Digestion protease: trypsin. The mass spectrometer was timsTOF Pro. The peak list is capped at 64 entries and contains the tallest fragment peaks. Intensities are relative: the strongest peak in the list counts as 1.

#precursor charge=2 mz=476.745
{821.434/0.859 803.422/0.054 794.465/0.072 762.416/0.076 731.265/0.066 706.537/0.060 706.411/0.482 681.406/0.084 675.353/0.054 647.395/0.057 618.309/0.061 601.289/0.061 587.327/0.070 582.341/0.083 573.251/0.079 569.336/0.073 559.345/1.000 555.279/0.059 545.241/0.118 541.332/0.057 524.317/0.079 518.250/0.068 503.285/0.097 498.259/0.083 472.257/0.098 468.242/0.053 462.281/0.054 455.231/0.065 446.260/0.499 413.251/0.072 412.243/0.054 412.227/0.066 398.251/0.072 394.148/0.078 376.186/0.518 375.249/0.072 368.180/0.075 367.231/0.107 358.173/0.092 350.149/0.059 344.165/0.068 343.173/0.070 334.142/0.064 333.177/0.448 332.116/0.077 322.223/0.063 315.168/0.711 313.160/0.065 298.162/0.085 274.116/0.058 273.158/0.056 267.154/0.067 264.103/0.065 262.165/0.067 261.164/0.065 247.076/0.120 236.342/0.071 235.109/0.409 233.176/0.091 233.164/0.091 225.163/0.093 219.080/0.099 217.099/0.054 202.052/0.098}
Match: MDFLLEGK (confidence 0.99)
Modified residues: none | Elemental formula: C43H69N9O13S | Theoretical neutral mass: 951.4736 Da | Share of listed intensity explained: 56% | Bonds covered: 5 of 7 | From protein: Biotinidase (LOC116066871, A0A8C9ZR97) | Protein positions: 459-466 | Stretches of unproven order: E6-K8
Annotation: 333.18: y3, 446.26: y4, 559.35: y5, 706.41: y6, 821.43: y7, 247.08: b2, 394.15: b3, 315.17: y3-H2O, 541.33: y5-H2O, 803.42: y7-H2O, 219.08: a2, 376.19: internal-DFL, 503.29: internal-FLLE